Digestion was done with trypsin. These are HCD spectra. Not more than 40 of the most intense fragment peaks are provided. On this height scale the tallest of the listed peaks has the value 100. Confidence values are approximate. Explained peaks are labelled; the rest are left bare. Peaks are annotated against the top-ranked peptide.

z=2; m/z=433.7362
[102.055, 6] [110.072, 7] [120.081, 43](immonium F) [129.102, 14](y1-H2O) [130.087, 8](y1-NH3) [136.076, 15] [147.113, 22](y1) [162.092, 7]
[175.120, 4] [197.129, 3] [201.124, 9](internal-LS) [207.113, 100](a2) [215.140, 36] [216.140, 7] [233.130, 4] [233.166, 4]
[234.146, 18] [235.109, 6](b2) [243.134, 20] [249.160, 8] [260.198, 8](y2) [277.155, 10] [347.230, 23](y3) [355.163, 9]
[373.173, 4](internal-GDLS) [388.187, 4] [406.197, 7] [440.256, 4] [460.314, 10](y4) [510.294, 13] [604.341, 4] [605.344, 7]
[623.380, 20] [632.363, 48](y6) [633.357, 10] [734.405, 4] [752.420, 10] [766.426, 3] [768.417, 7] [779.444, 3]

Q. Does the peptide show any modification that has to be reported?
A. No, none.

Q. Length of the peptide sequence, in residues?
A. Number of residues: 8.

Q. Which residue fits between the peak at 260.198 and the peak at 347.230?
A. Taking the difference yields 87.032, in agreement with serine (S), residue mass 87.032.

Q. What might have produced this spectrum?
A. SFGDLSLK
Estimated confidence: 0.98

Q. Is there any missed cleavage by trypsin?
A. Zero.

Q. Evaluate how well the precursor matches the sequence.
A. The expected m/z is 433.7345, making the error +3.8 ppm.

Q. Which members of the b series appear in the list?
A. b2.